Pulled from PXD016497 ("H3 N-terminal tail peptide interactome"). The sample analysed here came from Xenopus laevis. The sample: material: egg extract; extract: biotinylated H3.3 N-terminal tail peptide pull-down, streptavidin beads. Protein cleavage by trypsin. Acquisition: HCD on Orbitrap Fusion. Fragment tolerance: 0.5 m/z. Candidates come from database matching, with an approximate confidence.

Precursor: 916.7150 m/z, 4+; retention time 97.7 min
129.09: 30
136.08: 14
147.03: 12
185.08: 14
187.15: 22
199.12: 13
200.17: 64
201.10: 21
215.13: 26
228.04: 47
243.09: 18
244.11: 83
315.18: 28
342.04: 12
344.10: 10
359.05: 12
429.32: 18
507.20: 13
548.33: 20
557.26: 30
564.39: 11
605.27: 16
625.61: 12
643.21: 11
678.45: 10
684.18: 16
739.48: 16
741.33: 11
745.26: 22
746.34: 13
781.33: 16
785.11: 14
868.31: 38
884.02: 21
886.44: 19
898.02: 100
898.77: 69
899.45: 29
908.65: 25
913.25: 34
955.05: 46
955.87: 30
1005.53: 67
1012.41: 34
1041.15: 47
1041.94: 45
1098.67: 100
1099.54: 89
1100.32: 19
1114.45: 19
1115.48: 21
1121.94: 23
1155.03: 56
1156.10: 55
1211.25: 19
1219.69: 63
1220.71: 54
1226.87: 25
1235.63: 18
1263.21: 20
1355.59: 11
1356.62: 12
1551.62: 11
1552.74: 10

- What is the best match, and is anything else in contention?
  NIMEKEPAVTIEIDATNPGYDAWRSTGLYLAPK [almost certain, 99%]

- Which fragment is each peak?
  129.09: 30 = y1-H2O
136.08: 14 = immonium Y
147.03: 12 = y1
185.08: 14 = unassigned
187.15: 22 = unassigned
199.12: 13 = unassigned
200.17: 64 = a2
201.10: 21 = unassigned
215.13: 26 = unassigned
228.04: 47 = b2
243.09: 18 = unassigned
244.11: 83 = y2
315.18: 28 = y3
342.04: 12 = b3-NH3
344.10: 10 = unassigned
359.05: 12 = b3
429.32: 18 = unassigned
507.20: 13 = b9²⁺
548.33: 20 = unassigned
557.26: 30 = b10²⁺
564.39: 11 = unassigned
605.27: 16 = unassigned
625.61: 12 = unassigned
643.21: 11 = unassigned
678.45: 10 = b12²⁺
684.18: 16 = unassigned
739.48: 16 = y13²⁺
741.33: 11 = unassigned
745.26: 22 = b6
746.34: 13 = b6 13C
781.33: 16 = unassigned
785.11: 14 = unassigned
868.31: 38 = unassigned
884.02: 21 = unassigned
886.44: 19 = unassigned
898.02: 100 = y16²⁺
898.77: 69 = unassigned
899.45: 29 = unassigned
908.65: 25 = unassigned
913.25: 34 = b8
955.05: 46 = y17²⁺
955.87: 30 = unassigned
1005.53: 67 = y18²⁺
1012.41: 34 = b9 or b19²⁺
1041.15: 47 = y19²⁺
1041.94: 45 = unassigned
1098.67: 100 = y20²⁺
1099.54: 89 = unassigned
1100.32: 19 = unassigned
1114.45: 19 = unassigned
1115.48: 21 = unassigned
1121.94: 23 = unassigned
1155.03: 56 = y21²⁺
1156.10: 55 = unassigned
1211.25: 19 = unassigned
1219.69: 63 = y22²⁺
1220.71: 54 = unassigned
1226.87: 25 = unassigned
1235.63: 18 = unassigned
1263.21: 20 = unassigned
1355.59: 11 = b12
1356.62: 12 = unassigned
1551.62: 11 = unassigned
1552.74: 10 = unassigned

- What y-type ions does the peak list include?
  y1, y2, y3, y13, y16, y17, y18, y19, y20, y21 and y22.

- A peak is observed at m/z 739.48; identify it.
  m/z 739.48 corresponds to y13²⁺, i.e. the last 13 residues (DAWRSTGLYLAPK), charge 2+.